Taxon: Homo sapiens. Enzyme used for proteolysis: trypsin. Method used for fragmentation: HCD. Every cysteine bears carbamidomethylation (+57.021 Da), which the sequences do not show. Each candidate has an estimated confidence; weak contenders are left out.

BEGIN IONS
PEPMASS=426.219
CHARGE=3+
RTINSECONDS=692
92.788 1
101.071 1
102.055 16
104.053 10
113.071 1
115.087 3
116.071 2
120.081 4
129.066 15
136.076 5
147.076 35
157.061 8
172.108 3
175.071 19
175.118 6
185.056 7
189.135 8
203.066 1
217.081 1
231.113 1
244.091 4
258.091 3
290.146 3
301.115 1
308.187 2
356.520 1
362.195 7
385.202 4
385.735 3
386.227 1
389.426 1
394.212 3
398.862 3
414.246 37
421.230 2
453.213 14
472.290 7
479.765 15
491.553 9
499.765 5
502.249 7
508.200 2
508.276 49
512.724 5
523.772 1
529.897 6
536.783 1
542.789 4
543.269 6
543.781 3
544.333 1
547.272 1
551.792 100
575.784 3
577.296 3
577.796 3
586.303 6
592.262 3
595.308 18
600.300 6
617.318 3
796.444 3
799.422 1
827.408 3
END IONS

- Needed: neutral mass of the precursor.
  By the relation M = (m/z − 1.00728) × 3, M is 1275.635 Da.

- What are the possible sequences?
  SSSGMGGR[+14.0157]APLSR (95%)

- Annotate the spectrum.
  104.053: imm M, 147.076: a2, 157.061: b2-H2O, 175.071: b2, 175.118: y1, 244.091: b3-H2O, 301.115: b4-H2O, 385.735: y7++, 414.246: y8++, 472.290: y4, 479.765: y9++, 499.765: y10-NH3++, 508.276: y10++, 542.789: y11-H2O++, 551.792: y11++, 586.303: y12-H2O++, 595.308: y12++

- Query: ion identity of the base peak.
  m/z 551.792 is labelled y11++, which refers to the last 11 residues (SGMGGRAPLSR), charge 2+.

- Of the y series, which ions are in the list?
  y1, y4, y7, y8, y9, y10, y11 and y12.

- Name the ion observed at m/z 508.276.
  The ion observed at m/z 508.276 is y10++. It represents the last 10 residues (GMGGRAPLSR), charge 2+.